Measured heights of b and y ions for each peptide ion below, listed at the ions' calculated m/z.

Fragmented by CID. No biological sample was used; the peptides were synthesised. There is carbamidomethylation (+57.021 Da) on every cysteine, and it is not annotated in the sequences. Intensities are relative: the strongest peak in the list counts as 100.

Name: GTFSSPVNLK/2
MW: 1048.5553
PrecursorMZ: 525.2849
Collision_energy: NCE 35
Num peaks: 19
147.113 1 y1
159.076 5 b2
260.197 8 y2
306.145 5 b3
329.200 1 y6++
374.240 9 y3
393.177 23 b4
446.250 100 y8++
473.308 3 y4
480.209 24 b5
496.774 23 y9++
570.361 90 y5
577.262 1 b6
657.393 60 y6
676.330 3 b7
744.425 62 y7
790.373 5 b8
891.493 27 y8
903.457 6 b9

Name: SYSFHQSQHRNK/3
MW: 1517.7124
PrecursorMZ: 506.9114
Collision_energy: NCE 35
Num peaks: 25
209.132 1 y3++
251.103 5 b2
261.156 1 y2
277.662 1 y4++
311.635 1 b5++
338.135 2 b3
341.691 1 y5++
385.207 3 y6++
419.180 1 b7++
483.209 4 b8++
485.203 11 b4
517.766 8 y8++
554.316 2 y4
591.300 16 y9++
622.262 2 b5
629.789 3 b10++
634.816 100 y10++
682.374 3 y5
686.811 3 b11++
716.347 3 y11++
750.321 1 b6
769.406 1 y6
837.353 1 b7
897.465 1 y7
965.411 1 b8

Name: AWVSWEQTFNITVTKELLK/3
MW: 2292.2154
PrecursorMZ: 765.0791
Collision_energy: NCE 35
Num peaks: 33
258.124 49 b2
260.197 3 y2
357.192 25 b3
366.237 1 y6++
373.281 2 y3
415.771 3 y7++
444.224 10 b4
466.295 3 y8++
502.324 4 y4
522.837 2 y9++
630.303 23 b5
630.419 23 y5
653.392 11 y11++
703.916 20 y12++
731.466 10 y6
759.346 5 b6
767.946 1 y13++
830.535 6 y7
832.467 100 y14++
887.405 6 b7
896.457 8 b15++
925.507 99 y15++
931.582 11 y8
960.978 15 b16++
1017.520 24 b17++
1044.666 3 y9
1074.062 11 b18++
1111.596 2 y18++
1158.709 3 y10
1249.564 2 b10
1406.825 1 y12
1534.884 1 y13
1791.906 1 b15

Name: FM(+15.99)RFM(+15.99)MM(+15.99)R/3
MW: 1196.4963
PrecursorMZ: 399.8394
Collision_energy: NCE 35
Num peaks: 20
161.581 1 y2++
175.119 5 y1
226.110 6 b3++
227.101 2 y3++
295.111 10 b2
299.644 8 b4++
300.619 8 y4++
322.154 13 y2
373.162 9 b5++
374.153 6 y5++
438.682 3 b6++
451.212 3 b3
452.204 69 y6++
512.200 3 b7++
525.721 100 y7++
598.281 3 b4
600.230 7 y4
745.316 1 b5
747.299 1 y5
876.357 1 b6

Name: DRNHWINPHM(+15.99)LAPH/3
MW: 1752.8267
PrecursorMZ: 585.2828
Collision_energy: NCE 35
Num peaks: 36
219.129 1 y4++
253.130 32 y2
262.122 2 b4++
272.135 6 b2
324.167 7 y3
355.162 26 b5++
361.176 12 y6++
386.178 4 b3
409.703 19 y7++
411.704 17 b6++
437.251 7 y4
468.725 52 b7++
517.252 23 b8++
523.237 43 b4
523.266 43 y9++
584.286 1 y5
585.781 1 b9++
616.306 9 y10++
659.299 18 b10++
684.835 13 y11++
709.316 11 b5
715.841 21 b11++
721.345 13 y6
741.857 8 y12++
751.359 100 b12++
799.886 30 b13++
818.398 22 y7
822.401 17 b6
932.441 10 y8
936.443 28 b7
1033.496 1 b8
1045.525 3 y9
1170.555 1 b9
1231.604 1 y10
1317.591 1 b10
1430.675 1 b11